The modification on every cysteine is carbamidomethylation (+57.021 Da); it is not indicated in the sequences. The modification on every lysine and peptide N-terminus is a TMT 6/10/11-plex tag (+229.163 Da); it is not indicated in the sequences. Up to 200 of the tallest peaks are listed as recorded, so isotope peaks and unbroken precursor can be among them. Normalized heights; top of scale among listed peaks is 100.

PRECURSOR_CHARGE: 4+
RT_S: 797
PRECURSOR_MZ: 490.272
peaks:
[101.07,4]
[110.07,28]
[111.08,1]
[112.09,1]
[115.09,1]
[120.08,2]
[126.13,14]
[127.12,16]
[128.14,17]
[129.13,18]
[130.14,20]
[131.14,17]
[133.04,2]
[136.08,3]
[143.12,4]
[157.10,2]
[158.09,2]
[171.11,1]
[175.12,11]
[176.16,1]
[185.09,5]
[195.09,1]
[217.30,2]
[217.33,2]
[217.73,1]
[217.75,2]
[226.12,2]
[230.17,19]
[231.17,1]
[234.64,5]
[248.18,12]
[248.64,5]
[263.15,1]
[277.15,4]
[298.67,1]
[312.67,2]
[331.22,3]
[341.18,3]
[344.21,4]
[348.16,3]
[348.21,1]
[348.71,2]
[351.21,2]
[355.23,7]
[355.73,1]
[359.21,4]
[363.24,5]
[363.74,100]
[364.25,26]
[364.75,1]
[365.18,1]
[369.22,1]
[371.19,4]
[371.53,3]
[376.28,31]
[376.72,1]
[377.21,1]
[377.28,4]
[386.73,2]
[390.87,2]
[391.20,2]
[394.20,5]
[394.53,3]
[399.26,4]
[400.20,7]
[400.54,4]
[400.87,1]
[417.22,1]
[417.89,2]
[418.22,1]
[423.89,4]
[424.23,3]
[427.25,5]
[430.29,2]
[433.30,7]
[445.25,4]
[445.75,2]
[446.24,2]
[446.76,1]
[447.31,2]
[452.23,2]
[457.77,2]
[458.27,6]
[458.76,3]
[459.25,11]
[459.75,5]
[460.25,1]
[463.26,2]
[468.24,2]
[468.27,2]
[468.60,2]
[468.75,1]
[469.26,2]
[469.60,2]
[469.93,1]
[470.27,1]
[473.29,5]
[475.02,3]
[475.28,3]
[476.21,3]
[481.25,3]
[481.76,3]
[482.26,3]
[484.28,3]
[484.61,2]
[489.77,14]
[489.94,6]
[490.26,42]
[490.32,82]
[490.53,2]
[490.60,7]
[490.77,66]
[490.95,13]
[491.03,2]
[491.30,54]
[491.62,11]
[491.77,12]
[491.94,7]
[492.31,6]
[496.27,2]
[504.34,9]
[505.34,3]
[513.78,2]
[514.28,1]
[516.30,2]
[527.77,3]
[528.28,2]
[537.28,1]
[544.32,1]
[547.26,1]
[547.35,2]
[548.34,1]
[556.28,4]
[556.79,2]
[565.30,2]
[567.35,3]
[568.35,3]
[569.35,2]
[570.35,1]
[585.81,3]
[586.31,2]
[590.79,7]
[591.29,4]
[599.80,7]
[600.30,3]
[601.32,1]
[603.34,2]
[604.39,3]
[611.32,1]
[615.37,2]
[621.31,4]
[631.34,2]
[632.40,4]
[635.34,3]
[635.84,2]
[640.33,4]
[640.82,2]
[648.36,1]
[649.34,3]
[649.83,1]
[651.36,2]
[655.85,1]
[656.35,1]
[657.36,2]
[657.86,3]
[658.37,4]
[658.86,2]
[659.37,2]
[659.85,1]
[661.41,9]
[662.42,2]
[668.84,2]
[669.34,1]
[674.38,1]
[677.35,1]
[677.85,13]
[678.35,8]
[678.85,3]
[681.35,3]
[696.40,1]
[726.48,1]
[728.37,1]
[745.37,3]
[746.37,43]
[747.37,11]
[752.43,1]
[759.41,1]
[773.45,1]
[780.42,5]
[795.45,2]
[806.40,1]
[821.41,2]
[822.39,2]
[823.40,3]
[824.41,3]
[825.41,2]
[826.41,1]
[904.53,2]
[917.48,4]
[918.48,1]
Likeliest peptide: EHGAGVHHGSVGLDK - secure, 99%
Share of listed intensity explained: 29%; Bond coverage: 13 of 14; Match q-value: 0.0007; Taxon: Rattus norvegicus; Peptide ends: one end was not made by the enzyme
Marked peaks:
* 376.28 = y1+
* 604.39 = y3+
* 661.41 = y4+
* 904.53 = y7+
* 469.26 = y12+++
* 359.21 = b1+
* 496.27 = b2+
* 248.64 = b2++
* 277.15 = b3++
* 312.67 = b4++
* 681.35 = b5+
* 341.18 = b5++
* 780.42 = b6+
* 917.48 = b7+
* 527.77 = b8++
* 556.28 = b9++
* 371.19 = b9+++
* 599.80 = b10++
* 400.20 = b10+++
* 649.34 = b11++
* 677.85 = b12++
* 452.23 = b12+++
* 473.29 = y2-H2O+
* 590.79 = b10-H2O++
* 640.33 = b11-H2O++
* 668.84 = b12-H2O++
* 331.22 = a1+
* 468.27 = a2+
* 752.43 = a6+
* 110.07 = imm H
* 230.17 = tag ion
* 126.13 = reporter
* 127.12 = reporter
* 128.14 = reporter
* 129.13 = reporter
* 130.14 = reporter
* 131.14 = reporter
* 111.08 = imm H iso1
* 231.17 = tag ion iso1
* 371.53 = b9+++ iso1
* 377.28 = y1+ iso1
* 400.54 = b10+++ iso1
* 400.87 = b10+++ iso2
* 469.60 = y12+++ iso1
* 528.28 = b8++ iso1
* 556.79 = b9++ iso1
* 600.30 = b10++ iso1
* 662.42 = y4+ iso1
* 669.34 = b12-H2O++ iso1
* 678.35 = b12++ iso1
* 678.85 = b12++ iso2

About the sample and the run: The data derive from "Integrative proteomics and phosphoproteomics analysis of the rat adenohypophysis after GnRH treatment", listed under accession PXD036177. The sample comes from Rattus norvegicus. Conditions of this sample: material: adenohypophysis; multiplexed conditions: negative control and GnRH (gonadorelin) treated. Digestion of the proteins employed trypsin. Fragmentation was carried out by HCD, with Q Exactive HF as the instrument.